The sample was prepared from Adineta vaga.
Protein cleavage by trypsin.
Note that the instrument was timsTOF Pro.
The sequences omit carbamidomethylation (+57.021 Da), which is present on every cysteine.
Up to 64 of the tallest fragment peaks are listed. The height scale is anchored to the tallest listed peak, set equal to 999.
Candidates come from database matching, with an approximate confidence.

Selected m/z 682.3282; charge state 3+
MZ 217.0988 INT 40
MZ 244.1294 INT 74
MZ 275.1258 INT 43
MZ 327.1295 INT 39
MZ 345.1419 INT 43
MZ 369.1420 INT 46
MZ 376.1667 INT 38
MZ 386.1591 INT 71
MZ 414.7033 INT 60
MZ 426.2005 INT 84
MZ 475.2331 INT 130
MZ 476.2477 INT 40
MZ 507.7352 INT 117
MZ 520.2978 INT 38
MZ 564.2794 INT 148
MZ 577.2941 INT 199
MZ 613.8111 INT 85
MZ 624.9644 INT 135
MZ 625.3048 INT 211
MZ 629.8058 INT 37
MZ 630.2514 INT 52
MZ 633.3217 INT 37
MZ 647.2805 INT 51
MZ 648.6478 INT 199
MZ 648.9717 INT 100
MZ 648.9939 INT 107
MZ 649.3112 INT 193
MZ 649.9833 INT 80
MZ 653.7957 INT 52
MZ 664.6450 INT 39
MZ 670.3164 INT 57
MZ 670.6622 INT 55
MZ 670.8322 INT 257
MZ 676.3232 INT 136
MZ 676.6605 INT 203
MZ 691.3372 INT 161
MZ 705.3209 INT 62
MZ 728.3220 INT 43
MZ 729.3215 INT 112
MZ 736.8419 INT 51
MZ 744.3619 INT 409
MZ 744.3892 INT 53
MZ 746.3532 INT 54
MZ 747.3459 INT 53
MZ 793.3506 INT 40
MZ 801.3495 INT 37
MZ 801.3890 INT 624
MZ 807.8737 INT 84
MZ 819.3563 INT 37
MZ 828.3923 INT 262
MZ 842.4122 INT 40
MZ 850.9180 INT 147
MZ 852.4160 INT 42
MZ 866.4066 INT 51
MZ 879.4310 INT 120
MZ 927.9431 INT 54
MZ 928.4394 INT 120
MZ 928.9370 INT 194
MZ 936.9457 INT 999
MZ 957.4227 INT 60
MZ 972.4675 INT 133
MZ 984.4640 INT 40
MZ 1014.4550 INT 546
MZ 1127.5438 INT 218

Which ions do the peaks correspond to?
b4-H2O: 327.1295
b4: 345.1419
y7^2+: 414.7033
b5-H2O: 426.2005
VNFN internal: 475.2331
y4: 476.2477
y9^2+: 507.7352
y10^2+: 564.2794
y5: 577.2941
y11^2+: 613.8111
y17^3+: 624.9644
y18^3+: 648.6478
y12^2+: 670.8322
parent-H2O^3+: 676.3232
parent-NH3^3+: 676.6605
y6: 691.3372
b7: 705.3209
y13^2+: 744.3619
b8-H2O: 801.3495
y14^2+: 801.3890
b8: 819.3563
y7: 828.3923
y15-NH3^2+: 842.4122
y15^2+: 850.9180
y16^2+: 879.4310
y17-H2O^2+: 927.9431
y17-NH3^2+: 928.4394
y17-NH3^2+ iso1: 928.9370
y17^2+: 936.9457
y8: 957.4227
y18^2+: 972.4675
y9: 1014.4550
y10: 1127.5438

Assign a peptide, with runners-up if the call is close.
TAN[Deamidated]GVNFNVIGEHNTETAR (near certain, 99%)